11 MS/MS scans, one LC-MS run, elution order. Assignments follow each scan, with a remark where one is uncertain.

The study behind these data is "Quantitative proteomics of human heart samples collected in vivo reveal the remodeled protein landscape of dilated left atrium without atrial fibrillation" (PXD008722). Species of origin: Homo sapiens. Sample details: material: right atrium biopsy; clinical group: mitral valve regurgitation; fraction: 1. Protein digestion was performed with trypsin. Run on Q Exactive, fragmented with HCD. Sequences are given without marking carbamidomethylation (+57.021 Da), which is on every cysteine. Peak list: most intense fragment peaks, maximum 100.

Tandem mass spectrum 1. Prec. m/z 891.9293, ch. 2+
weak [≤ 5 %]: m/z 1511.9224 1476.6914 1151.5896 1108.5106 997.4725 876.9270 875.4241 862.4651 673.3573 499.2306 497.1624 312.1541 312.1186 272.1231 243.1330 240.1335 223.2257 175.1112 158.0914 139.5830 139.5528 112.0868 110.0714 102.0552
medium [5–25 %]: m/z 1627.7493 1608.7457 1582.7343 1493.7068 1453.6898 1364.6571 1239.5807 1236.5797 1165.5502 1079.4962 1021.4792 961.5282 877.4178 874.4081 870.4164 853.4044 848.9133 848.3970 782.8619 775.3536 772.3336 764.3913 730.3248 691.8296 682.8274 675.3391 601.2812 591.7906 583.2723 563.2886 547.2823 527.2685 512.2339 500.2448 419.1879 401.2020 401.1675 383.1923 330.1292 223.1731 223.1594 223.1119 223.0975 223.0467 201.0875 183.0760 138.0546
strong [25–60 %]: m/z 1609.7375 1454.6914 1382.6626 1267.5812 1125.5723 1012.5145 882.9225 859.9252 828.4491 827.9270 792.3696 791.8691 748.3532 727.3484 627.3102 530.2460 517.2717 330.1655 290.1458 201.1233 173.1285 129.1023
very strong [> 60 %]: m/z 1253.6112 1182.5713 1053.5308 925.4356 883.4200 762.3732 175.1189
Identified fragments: imm. E (102.0552), imm. R-NH3 (112.0868), y1-NH3 (158.0914), a2 (173.1285), y1 (175.1189), int(EA-H2O) (183.0760), int(EA) (201.0875), b2 (201.1233), int(LE) (243.1330), int(AQ[Deamidated]A) (272.1231), y2 (290.1458), int(EAQ[Deamidated]-H2O) (312.1186), b3-H2O (312.1541), int(EAQ[Deamidated]) (330.1292), b3 (330.1655), b4-H2O (383.1923), int(EAQ[Deamidated]A) (401.1675), b4 (401.2020), y3 (419.1879), b5-H2O (512.2339), y8²⁺ (527.2685), b5 (530.2460), y4 (547.2823), b6-H2O (583.2723), y9²⁺ (591.7906), b6 (601.2812), y10²⁺ (627.3102), y5 (675.3391), y11²⁺ (691.8296), y12²⁺ (727.3484), b7 (730.3248), y6 (762.3732), y13-H2O²⁺ (782.8619), y13²⁺ (791.8691), y13²⁺+i (792.3696), precursor-H2O²⁺ (882.9225), precursor-NH3²⁺ (883.4200), y7 (925.4356), b9 (1021.4792), y8 (1053.5308), b10 (1108.5106), y9-NH3 (1165.5502), y9 (1182.5713), b11 (1236.5797), y10 (1253.6112), b12 (1364.6571), y11 (1382.6626), y12 (1453.6898), y12+i (1454.6914), b13-NH3 (1476.6914), b13 (1493.7068), y13 (1582.7343), b14 (1608.7457), b14+i (1609.7375)
Leading candidate: SLEAQ[Deamidated]AEKYSQKEDR
Reliability: 99%
Not ruled out: none
Error: +0.5 ppm
Bonds covered: 13 of 14
Organism: Homo sapiens

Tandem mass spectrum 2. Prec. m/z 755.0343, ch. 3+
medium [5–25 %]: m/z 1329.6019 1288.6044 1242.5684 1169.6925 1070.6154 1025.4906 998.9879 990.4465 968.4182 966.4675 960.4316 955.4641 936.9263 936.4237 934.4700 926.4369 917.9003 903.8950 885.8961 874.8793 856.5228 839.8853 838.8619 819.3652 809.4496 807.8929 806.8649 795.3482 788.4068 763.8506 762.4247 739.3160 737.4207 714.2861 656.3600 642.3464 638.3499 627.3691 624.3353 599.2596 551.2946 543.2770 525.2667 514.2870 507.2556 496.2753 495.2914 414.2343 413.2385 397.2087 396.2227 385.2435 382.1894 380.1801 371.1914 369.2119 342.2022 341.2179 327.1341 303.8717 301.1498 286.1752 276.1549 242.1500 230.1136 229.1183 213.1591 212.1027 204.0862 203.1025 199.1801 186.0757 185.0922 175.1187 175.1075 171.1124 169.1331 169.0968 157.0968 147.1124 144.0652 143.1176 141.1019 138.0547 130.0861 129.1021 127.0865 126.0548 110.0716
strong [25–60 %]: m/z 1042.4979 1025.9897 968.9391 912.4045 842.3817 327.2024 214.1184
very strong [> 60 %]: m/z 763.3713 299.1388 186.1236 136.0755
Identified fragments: imm. H (110.0716), y1-H2O (129.1021), y1-NH3 (130.0861), imm. Y (136.0755), y1 (147.1124), a2 (186.1236), b2 (214.1184), b3 (327.2024), y7²⁺ (382.1894), y5 (551.2946), y7 (763.3713), y15²⁺ (819.3652), y16-NH3²⁺ (903.8950), y16²⁺ (912.4045), y8 (926.4369), y17-NH3²⁺ (960.4316), y17²⁺ (968.9391), y18²⁺ (1025.4906), y18²⁺+i (1025.9897), y11 (1242.5684), y12 (1329.6019)
Leading candidate: NVIIWGNHSSTQYPDVN[Ammonia-loss]HAK
Reliability: 70%
Not ruled out: anything else (confidence 30%)

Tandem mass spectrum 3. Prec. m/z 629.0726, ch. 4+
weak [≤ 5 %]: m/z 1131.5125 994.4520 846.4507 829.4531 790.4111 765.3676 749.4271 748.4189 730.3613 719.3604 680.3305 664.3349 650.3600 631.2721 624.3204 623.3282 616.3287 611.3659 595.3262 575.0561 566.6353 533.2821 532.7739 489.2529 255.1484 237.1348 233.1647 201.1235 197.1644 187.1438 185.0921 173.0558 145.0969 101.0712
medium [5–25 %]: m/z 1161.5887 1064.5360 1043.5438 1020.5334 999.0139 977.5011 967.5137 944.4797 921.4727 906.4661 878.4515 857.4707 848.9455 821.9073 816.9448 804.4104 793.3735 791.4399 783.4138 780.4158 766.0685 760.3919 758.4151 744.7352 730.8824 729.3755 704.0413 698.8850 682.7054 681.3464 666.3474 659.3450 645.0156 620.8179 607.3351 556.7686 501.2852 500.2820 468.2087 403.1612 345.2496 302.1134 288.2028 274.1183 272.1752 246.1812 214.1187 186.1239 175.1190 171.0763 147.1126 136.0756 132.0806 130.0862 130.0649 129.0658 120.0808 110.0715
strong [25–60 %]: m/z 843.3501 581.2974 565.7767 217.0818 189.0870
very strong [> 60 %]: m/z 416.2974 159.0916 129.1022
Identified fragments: imm. H (110.0715), imm. F (120.0808), y1-H2O (129.1022), y1-NH3 (130.0862), y1 (147.1126), imm. W (159.0916), a2 (189.0870), b2 (217.0818), y2 (246.1812), y3 (345.2496), b3 (403.1612), precursor-H2O⁴⁺ (624.3204), b5 (631.2721), y6 (664.3349), y18³⁺ (666.3474), y12²⁺ (681.3464), y13-CH4SO²⁺ (698.8850), y19³⁺ (704.0413), y7-CH4SO (729.3755), y13²⁺ (730.8824), y14-CH4SO²⁺ (748.4189), y20³⁺ (766.0685), y14²⁺ (780.4158), y7 (793.3735), y21³⁺ (804.4104), y15-CH4SO²⁺ (816.9448), y15²⁺ (848.9455), y8-CH4SO (857.4707), y8 (921.4727), b17-H2O²⁺ (944.4797), y18²⁺ (999.0139), y9 (1020.5334)
Leading candidate: TDWLDGKHVVFGHVKEGM[Oxidation]DVVK isolated at M+1
Reliability: 99%
Not ruled out: none
Bonds covered: 16 of 21
Organism: Homo sapiens

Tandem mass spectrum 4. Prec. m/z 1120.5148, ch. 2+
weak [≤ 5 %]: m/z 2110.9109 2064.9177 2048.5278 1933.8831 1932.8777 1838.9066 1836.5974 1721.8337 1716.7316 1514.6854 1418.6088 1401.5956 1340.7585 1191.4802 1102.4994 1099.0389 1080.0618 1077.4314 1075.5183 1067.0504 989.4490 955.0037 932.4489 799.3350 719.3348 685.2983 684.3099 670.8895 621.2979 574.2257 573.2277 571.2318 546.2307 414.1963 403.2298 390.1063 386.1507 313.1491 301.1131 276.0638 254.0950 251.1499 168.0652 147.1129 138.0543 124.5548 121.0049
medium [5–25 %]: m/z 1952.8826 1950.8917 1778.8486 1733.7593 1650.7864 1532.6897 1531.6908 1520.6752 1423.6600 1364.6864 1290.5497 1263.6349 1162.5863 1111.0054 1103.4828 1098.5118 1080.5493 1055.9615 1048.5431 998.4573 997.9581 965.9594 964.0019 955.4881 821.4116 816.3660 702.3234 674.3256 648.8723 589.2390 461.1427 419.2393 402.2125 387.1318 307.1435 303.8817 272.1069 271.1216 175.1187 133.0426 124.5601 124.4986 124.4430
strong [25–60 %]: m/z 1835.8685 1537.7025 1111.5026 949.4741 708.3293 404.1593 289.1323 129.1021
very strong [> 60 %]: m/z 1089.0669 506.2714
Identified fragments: imm. C(cam) (133.0426), y1 (175.1187), b2-H2O (271.1216), b2-NH3 (272.1069), int(CN[Deamidated]) (276.0638), b2 (289.1323), int(N[Deamidated]GGA) (301.1131), b3-H2O (386.1507), b3-NH3 (387.1318), int(CN[Deamidated]GG) (390.1063), y3-NH3 (402.2125), b3 (404.1593), y3 (419.2393), y4 (506.2714), b6-H2O (571.2318), b6 (589.2390), y5 (621.2979), a7 (674.3256), b7-H2O (684.3099), b7-NH3 (685.2983), b7 (702.3234), y6 (708.3293), b8-NH3 (799.3350), b8 (816.3660), y7 (821.4116), y8-NH3 (932.4489), y8 (949.4741), y9 (1048.5431), y19²⁺ (1055.9615), b10 (1077.4314), precursor-H2O²⁺ (1111.0054), precursor-NH3²⁺ (1111.5026), y10 (1162.5863), b11 (1191.4802), y11 (1263.6349), b12 (1290.5497), b13-NH3 (1401.5956), b13 (1418.6088), y12 (1423.6600), b14-NH3 (1514.6854), y13-NH3 (1520.6752), b14 (1531.6908), b14+i (1532.6897), y13 (1537.7025), y14 (1650.7864), b16-NH3 (1716.7316), y15 (1721.8337), b16 (1733.7593), y16 (1778.8486), y17 (1835.8685), y18-H2O (1932.8777), y18-NH3 (1933.8831), y18 (1950.8917), b19 (2064.9177), y19 (2110.9109)
Leading candidate: KCN[Deamidated]GGAINCTNVQISDSPFR isolated at M+1
Reliability: 90%
Not ruled out: none
Bonds covered: 18 of 19
Organism: Homo sapiens

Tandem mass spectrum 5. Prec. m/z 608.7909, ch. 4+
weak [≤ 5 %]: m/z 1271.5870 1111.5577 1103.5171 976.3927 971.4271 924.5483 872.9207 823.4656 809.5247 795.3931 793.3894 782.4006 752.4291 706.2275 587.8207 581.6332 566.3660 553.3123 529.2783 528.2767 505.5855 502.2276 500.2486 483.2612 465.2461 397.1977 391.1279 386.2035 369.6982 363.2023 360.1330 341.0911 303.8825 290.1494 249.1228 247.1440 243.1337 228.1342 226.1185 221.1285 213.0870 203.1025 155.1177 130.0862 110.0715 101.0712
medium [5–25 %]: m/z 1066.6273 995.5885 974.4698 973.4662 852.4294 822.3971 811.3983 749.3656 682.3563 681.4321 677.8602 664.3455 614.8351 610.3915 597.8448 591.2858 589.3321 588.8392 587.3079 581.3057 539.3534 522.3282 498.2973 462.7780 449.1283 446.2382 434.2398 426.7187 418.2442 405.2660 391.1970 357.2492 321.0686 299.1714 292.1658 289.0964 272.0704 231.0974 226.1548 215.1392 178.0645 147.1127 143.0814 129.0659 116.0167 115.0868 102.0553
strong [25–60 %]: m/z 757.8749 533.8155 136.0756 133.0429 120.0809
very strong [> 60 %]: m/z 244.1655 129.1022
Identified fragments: -
Leading candidate: no confident match

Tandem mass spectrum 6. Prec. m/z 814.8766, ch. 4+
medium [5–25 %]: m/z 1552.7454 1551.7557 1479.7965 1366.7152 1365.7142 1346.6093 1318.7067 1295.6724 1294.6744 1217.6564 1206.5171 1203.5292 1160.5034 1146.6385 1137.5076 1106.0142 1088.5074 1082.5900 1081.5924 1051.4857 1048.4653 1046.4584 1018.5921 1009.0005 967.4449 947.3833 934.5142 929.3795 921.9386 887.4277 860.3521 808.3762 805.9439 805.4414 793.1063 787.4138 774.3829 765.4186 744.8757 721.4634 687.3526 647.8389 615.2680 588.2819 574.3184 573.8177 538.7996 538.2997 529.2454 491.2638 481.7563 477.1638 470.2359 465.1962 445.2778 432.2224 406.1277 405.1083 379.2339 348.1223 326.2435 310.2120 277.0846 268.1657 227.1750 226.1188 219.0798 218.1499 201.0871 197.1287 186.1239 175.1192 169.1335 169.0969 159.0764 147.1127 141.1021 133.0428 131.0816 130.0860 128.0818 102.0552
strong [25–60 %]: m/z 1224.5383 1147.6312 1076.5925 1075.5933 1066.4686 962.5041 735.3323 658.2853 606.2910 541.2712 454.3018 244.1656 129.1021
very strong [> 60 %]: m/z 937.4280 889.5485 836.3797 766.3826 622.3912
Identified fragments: imm. E (102.0552), y1-H2O (129.1021), y1-NH3 (130.0860), imm. C(cam) (133.0428), y1 (147.1127), y2 (218.1499), int(CDE) (405.1083), b7-H2O²⁺ (465.1962), y4 (491.2638), y5-H2O (588.2819), y5 (606.2910), b10-H2O²⁺ (615.2680), y6 (735.3323), y7 (836.3797), b6 (860.3521), b15²⁺ (887.4277), b7-H2O (929.3795), y8 (937.4280), b7 (947.3833), b16²⁺ (967.4449), b8 (1046.4584), y9-H2O (1048.4653), b18-H2O²⁺ (1051.4857), y9 (1066.4686), y20²⁺ (1106.0142), y10 (1137.5076), b9 (1160.5034), y11 (1224.5383), b11 (1346.6093)
Leading candidate: [Formyl]-LKCDEWSVNSVGKIECVSAETTEDCIAK
Reliability: 80%
Not ruled out: anything else (confidence 20%)

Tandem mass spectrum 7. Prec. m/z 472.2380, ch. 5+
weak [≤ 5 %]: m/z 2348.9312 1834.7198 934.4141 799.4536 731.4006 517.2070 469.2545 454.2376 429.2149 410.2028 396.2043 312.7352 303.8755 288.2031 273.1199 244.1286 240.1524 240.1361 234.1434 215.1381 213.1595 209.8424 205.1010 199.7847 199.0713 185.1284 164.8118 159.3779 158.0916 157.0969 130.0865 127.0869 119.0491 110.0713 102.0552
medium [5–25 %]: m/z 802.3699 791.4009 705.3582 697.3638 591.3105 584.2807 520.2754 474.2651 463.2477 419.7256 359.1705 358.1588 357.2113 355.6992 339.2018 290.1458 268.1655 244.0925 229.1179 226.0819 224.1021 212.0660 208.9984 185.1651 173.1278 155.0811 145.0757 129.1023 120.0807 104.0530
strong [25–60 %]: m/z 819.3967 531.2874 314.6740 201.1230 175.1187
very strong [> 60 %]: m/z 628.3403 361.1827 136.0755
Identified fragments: imm. M (104.0530), int(PG-CO) (127.0869), imm. Y (136.0755), int(PG) (155.0811), y1-NH3 (158.0916), int(LS-CO) (173.1278), y1 (175.1187), int(IA) (185.1284), int(VL-CO) (185.1651), int(LS) (201.1230), int(VL) (213.1595), int(DL) (229.1179), b2 (244.1286), int(PGI) (268.1655), y2-NH3 (273.1199), y2 (290.1458), y6²⁺ (314.6740), b3-H2O (339.2018), b3 (357.2113), y3 (361.1827), y7²⁺ (396.2043), b7²⁺ (410.2028), y4 (474.2651), b4 (520.2754), y5 (531.2874), b5 (591.3105), y6 (628.3403), b6 (705.3582), y7 (791.4009), b7-NH3 (802.3699), b7 (819.3967)
Leading candidate: KDLYANNVLSGGTTMYPGIADR isolated at M+1
Reliability: 99%
Not ruled out: none
Bonds covered: 13 of 21

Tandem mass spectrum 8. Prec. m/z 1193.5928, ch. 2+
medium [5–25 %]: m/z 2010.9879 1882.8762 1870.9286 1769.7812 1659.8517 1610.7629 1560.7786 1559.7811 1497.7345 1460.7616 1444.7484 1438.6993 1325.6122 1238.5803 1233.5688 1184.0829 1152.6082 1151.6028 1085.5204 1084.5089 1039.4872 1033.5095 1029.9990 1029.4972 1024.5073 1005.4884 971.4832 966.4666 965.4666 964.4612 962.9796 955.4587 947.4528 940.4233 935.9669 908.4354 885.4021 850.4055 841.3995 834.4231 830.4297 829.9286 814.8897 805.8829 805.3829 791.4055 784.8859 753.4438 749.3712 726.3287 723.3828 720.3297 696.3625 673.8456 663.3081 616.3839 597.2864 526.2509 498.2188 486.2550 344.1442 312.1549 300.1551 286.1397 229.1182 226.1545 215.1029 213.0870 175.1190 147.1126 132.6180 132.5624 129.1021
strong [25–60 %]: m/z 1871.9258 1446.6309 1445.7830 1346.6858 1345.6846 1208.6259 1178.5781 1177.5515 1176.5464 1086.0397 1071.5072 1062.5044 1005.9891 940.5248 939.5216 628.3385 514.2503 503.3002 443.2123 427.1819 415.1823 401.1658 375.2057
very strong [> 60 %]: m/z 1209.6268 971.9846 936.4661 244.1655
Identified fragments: y1-H2O (129.1021), y1 (147.1126), b2 (215.1029), y2-H2O (226.1545), y2 (244.1655), int(IDA) (300.1551), int(PDV) (312.1549), int(DID) (344.1442), y3 (375.2057), int(DIDA) (415.1823), int(PDVD) (427.1819), b4 (443.2123), a5 (486.2550), y4 (503.3002), b5 (514.2503), int(PDVDV) (526.2509), y5 (616.3839), int(PDVDVH) (663.3081), b7 (726.3287), y6 (753.4438), y14²⁺ (829.9286), y14²⁺+i (830.4297), y16²⁺ (935.9669), y16²⁺+i (936.4661), y7 (939.5216), b9 (940.4233), y7+i (940.5248), y17-NH3²⁺ (962.9796), y17²⁺ (971.4832), y17²⁺+i (971.9846), b18²⁺ (1005.4884), b18²⁺+i (1005.9891), b10 (1039.4872), b19-NH3²⁺ (1062.5044), y9 (1151.6028), y9+i (1152.6082), b11 (1176.5464), b11+i (1177.5515), precursor-NH3²⁺ (1184.0829), y10 (1208.6259), y10+i (1209.6268), b12 (1233.5688), y11 (1345.6846), y11+i (1346.6858), y12 (1444.7484), y13 (1559.7811), y13+i (1560.7786), y16 (1870.9286), y16+i (1871.9258)
Leading candidate: VDIDAPDVDVHGPDWHLKMPK isolated at M+2
Reliability: 99%
Not ruled out: none
Bonds covered: 16 of 20
Organism: Homo sapiens

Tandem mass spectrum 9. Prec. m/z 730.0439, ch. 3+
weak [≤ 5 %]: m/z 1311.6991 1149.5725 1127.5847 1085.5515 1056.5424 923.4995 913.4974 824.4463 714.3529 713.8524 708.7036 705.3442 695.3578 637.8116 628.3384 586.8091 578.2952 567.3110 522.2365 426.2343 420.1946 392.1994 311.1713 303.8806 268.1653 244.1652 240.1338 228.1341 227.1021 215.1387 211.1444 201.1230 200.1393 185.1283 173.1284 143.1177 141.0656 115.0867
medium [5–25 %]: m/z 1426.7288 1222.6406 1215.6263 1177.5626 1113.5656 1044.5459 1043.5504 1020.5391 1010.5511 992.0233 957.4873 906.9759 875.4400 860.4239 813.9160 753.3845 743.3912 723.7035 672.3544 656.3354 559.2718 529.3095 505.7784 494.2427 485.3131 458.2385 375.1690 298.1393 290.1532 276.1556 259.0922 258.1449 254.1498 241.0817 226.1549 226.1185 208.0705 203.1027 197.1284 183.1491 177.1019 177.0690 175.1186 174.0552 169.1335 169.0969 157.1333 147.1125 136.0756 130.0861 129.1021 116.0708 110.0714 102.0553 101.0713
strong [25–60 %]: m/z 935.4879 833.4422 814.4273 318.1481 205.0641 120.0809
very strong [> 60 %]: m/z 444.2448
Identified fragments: imm. E (102.0553), imm. F (120.0809), y1-H2O (129.1021), y1-NH3 (130.0861), b2-CH4SO (141.0656), y1 (147.1125), int(AL-CO) (157.1333), int(PA) (169.0969), int(PV-CO) (169.1335), a2 (177.0690), int(AL) (185.1283), int(PV) (197.1284), b2 (205.0641), int(EP) (227.1021), int(GIG) (228.1341), b3-CH4SO (254.1498), y2-H2O (258.1449), int(PVA) (268.1653), y2 (276.1556), a3 (290.1532), int(PAE) (298.1393), b4-CH4SO (311.1713), b3 (318.1481), b4 (375.1690), y4-H2O (426.2343), y4 (444.2448), b5-CH4SO (458.2385), a5 (494.2427), y10²⁺ (505.7784), b5 (522.2365), y5 (559.2718), int(PVAALD) (567.3110), b12²⁺ (637.8116), int(PSRVSE) (656.3354), y6 (672.3544), b14-H2O²⁺ (713.8524), b14-NH3²⁺ (714.3529), precursor-H2O³⁺ (723.7035), y7 (743.3912), y8 (814.4273), y16²⁺ (833.4422), y17²⁺ (906.9759), y9 (913.4974), y18²⁺ (935.4879), y19²⁺ (992.0233), y10 (1010.5511), y20²⁺ (1020.5391), b11-CH4SO (1113.5656), a11 (1149.5725), b11 (1177.5626)
Leading candidate: M[Oxidation]GIGFPSRVSEPVAALDPAEK isolated at M+1
Reliability: 99%
Not ruled out: none
Bonds covered: 14 of 20
Organism: Homo sapiens

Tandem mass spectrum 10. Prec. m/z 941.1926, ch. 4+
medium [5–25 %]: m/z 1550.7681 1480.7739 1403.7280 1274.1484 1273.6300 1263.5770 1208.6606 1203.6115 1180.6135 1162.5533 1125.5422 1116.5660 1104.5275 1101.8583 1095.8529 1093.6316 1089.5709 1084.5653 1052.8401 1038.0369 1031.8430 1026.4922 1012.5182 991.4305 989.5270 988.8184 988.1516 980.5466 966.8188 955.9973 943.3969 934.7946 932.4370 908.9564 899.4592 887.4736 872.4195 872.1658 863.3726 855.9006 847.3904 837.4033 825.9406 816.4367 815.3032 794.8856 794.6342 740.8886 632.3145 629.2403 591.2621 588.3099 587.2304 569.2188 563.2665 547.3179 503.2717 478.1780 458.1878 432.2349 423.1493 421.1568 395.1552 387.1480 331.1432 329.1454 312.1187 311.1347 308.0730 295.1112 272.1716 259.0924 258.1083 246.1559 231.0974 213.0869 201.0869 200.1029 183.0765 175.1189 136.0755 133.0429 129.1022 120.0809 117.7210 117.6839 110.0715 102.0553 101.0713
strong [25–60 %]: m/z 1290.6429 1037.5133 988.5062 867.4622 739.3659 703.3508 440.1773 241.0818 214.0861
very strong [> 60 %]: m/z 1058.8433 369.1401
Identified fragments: imm. Q (101.0713), a1 (102.0553), imm. H (110.0715), imm. C(cam) (133.0429), imm. Y (136.0755), y1 (175.1189), int(AE-H2O) (183.0765), int(QA) (200.1029), int(AE) (201.0869), int(PD) (213.0869), a2 (231.0974), b2-H2O (241.0818), int(EQ) (258.1083), b2 (259.0924), y2 (272.1716), int(EQA-H2O) (311.1347), int(EQA) (329.1454), int(GLC) (331.1432), b3-H2O (369.1401), b3 (387.1480), b4-H2O (440.1773), b4 (458.1878), y9²⁺ (547.3179), b5-H2O (569.2188), b5 (587.2304), int(PDGTEE) (629.2403), y6 (739.3659), y13²⁺ (740.8886), y15²⁺ (825.9406), y7 (867.4622), y16²⁺ (899.4592), y17²⁺ (955.9973), y8 (980.5466), y27³⁺ (988.1516), y28³⁺ (1026.4922), y29³⁺ (1058.8433), y20-CH4SO²⁺ (1084.5653), y9 (1093.6316), y30³⁺ (1101.8583), y20²⁺ (1116.5660), y31³⁺ (1125.5422), y21²⁺ (1180.6135), y10 (1208.6606), y13 (1480.7739)
Leading candidate: EEQAEPDGTEEADKSAYLM[Oxidation]GLNSADLLKGLCHPR isolated at M+1
Reliability: 99%
Not ruled out: none
Bonds covered: 19 of 33
Organism: Homo sapiens

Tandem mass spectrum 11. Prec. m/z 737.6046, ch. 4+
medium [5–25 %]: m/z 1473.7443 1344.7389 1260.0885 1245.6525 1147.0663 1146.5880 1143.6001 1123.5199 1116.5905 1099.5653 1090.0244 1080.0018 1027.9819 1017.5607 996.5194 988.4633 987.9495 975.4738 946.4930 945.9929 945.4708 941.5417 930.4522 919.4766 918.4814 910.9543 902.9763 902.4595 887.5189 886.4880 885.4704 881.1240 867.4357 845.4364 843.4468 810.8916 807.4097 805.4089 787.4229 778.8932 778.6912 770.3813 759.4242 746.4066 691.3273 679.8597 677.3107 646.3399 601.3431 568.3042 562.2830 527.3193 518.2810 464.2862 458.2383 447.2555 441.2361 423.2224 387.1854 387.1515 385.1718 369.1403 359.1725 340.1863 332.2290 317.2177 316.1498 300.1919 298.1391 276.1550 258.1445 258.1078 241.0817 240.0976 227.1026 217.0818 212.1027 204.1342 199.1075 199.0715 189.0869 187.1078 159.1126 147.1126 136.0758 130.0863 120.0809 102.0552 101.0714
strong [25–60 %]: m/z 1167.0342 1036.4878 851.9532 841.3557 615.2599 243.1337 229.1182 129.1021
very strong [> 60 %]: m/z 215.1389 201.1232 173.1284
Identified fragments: imm. Q (101.0714), imm. E (102.0552), imm. F (120.0809), y1-H2O (129.1021), y1-NH3 (130.0863), y1 (147.1126), y3²⁺ (159.1126), a2 (173.1284), y2-NH3 (187.1078), b2 (201.1232), y2 (204.1342), int(VES-H2O) (298.1391), b3 (300.1919), int(VES) (316.1498), y3 (317.2177), int(EEQ-H2O) (369.1403), int(EEQ) (387.1515), y4-NH3 (447.2555), y4 (464.2862), y5 (601.3431), y17³⁺ (691.3273), y6 (787.4229), y7 (886.4880), y15²⁺ (930.4522), y17-NH3²⁺ (1027.9819), y17²⁺ (1036.4878), y18²⁺ (1080.0018), y19²⁺ (1123.5199), y9 (1143.6001), y20²⁺ (1167.0342), y22²⁺ (1260.0885)
Leading candidate: SLVESVSSSPN[Deamidated]KESNEEEQVWHFLGK
Reliability: 80%
Not ruled out: SLVESVSSSPNKESN[Deamidated]EEEQVWHFLGK (confidence 15%)
Organism: Homo sapiens